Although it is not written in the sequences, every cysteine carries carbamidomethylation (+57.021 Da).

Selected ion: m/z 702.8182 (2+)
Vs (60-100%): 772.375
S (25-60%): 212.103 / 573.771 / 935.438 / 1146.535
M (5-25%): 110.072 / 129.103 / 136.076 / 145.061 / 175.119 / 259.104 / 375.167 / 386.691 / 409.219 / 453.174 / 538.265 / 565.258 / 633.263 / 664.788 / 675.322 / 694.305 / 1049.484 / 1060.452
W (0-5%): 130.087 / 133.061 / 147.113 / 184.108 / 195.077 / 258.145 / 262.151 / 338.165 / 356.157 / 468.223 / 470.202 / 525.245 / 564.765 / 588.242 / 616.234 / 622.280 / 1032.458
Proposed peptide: SGNPNYPHEFSR
Match probability: 99%
Modifications: none
Molecular formula: C61H85N19O20
Backbone bonds with an ion: 10 of 11
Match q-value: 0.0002
Order taken from the database: S1-G2
Matched peaks: y1 at 175.119, y2 at 262.151, y3 at 409.219, y4 at 538.265, y5 at 675.322, y6 at 772.375, y6(2+) at 386.691, y7 at 935.438, y7(2+) at 468.223, y8 at 1049.484, y8(2+) at 525.245, y9 at 1146.535, y9(2+) at 573.771, b2 at 145.061, b3 at 259.104, b4 at 356.157, b5 at 470.202, b6 at 633.263, y8-NH3 at 1032.458, y9-H2O(2+) at 564.765, y9-NH3(2+) at 565.258, y10-NH3(2+) at 622.280, b5-NH3 at 453.174, b6-NH3 at 616.234, p-NH3(2+) at 694.305, internal NP-CO at 184.108, internal NP at 212.103, internal PNY at 375.167, H immonium at 110.072, Y immonium at 136.076

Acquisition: Protease for the digest: trypsin. MS instrument: Q Exactive HF-X.